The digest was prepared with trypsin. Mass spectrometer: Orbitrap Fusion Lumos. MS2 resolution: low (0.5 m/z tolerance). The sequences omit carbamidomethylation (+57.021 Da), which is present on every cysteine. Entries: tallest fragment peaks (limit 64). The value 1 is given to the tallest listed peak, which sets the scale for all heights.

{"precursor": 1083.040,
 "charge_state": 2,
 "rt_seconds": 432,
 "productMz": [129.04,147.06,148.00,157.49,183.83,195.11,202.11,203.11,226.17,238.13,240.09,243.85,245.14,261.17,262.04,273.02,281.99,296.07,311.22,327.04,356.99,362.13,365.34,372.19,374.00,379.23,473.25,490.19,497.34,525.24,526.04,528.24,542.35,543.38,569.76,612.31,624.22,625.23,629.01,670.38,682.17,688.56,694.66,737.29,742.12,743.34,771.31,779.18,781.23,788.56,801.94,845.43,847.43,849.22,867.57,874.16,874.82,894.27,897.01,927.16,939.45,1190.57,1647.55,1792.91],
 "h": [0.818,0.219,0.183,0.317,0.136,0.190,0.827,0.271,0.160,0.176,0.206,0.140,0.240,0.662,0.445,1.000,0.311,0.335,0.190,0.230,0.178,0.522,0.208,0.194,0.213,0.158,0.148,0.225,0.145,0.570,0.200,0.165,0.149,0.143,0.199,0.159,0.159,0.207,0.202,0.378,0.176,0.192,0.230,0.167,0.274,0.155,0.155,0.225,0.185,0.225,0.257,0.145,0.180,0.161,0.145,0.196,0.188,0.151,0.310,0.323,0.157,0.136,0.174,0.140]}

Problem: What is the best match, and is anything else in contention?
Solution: NSATPSELNEKQELVYTNK, probability 99%

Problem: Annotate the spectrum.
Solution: 129.04 is y1-H2O+, 147.06 is y1+, 202.11 is b2+, 245.14 is a3+, 261.17 is y2+, 273.02 is b3+, 356.99 is b4-NH3+, 362.13 is y3+, 374.00 is b4+, 525.24 is y4+, 526.04 is y4+ 13C, 624.22 is y5+, 670.38 is b7-NH3+, 737.29 is y6+, 771.31 is b14++